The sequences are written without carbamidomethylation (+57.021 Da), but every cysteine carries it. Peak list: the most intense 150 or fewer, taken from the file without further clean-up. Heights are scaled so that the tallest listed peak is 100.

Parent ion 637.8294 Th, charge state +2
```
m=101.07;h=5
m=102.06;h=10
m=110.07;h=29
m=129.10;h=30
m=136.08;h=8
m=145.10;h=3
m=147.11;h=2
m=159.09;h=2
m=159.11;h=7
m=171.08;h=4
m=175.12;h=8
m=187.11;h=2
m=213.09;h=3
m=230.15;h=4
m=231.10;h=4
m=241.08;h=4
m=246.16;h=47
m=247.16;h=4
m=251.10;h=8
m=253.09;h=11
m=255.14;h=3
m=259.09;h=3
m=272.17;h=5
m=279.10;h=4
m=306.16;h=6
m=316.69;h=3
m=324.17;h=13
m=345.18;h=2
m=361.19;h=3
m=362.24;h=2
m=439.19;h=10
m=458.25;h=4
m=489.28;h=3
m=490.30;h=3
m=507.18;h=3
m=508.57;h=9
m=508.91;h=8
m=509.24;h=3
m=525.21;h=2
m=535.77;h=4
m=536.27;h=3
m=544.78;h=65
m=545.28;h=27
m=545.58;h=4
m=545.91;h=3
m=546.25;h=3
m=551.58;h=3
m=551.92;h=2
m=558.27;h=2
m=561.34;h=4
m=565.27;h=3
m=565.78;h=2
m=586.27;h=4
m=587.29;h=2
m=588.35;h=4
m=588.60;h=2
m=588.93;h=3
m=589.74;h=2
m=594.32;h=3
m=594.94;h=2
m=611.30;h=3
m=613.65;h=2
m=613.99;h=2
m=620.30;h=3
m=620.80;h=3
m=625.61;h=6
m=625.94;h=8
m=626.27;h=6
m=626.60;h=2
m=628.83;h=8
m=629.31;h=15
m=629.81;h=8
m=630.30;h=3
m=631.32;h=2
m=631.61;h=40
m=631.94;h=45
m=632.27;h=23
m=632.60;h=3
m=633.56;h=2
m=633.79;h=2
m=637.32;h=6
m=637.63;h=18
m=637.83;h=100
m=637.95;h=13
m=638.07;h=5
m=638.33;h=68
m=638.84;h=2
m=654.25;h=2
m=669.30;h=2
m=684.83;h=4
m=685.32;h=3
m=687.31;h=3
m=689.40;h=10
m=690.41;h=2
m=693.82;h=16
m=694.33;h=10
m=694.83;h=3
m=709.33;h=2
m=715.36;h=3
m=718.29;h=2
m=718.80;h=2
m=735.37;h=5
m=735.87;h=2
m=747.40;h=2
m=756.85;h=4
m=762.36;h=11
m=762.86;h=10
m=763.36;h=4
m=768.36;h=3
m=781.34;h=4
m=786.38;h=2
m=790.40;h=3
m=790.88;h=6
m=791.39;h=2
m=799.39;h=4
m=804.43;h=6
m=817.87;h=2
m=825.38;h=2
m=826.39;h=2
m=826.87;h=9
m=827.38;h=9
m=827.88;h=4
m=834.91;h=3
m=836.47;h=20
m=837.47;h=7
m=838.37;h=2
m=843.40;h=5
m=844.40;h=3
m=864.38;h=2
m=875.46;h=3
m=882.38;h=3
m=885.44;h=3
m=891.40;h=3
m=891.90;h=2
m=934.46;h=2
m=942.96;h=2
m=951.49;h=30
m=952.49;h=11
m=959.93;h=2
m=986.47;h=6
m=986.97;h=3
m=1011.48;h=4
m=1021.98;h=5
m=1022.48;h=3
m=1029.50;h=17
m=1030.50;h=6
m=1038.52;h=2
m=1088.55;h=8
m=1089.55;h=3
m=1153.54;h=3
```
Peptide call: SVHDFTVKDAR (confidence 0.99)
Mods: none; Calculated mass: 1273.6415 Da; Error: +2.2 ppm; Intensity explained: 49%; Cleavages seen: 10 of 10; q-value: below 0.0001; Residues the ladder does not order: none
Fragment assignments:
175.12  y1
246.16  y2
361.19  y3
489.28  y4
588.35  y5
689.40  y6
836.47  y7
951.49  y8
1088.55  y9
544.78  y9^2
594.32  y10^2
187.11  b2
324.17  b3
439.19  b4
586.27  b5
687.31  b6
786.38  b7
1029.50  b9
934.46  y8-NH3
535.77  y9-H2O^2
306.16  b3-H2O
669.30  b6-H2O
768.36  b7-H2O
159.11  a2
558.27  a5
628.83  parent-H2O^2
637.83  parent^2
253.09  int HD
110.07  immonium H
247.16  y2 isotope
536.27  y9-H2O^2 isotope
545.28  y9^2 isotope
638.33  parent^2 isotope
638.84  parent^2 2nd isotope
690.41  y6 isotope
837.47  y7 isotope
952.49  y8 isotope
1030.50  b9 isotope
1089.55  y9 isotope
Probable co-eluting peptide: TKDYASDTAQTSKDYAGDAAQKSK (4+), giving y1 147.11, b2 230.15, b3 345.18, y3 362.24, y4 490.30, y5 561.34, y7 747.40, b7 781.34, y8 804.43, y9 875.46, b8 882.38, y10 1038.52, y11 1153.54

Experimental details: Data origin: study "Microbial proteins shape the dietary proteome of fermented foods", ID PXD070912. Conditions of this sample: material: tempeh; extract: SDS lysate, S-Trap tryptic peptides. Proteins were proteolysed with trypsin. Which instrument and fragmentation? Orbitrap Exploris 480 and HCD.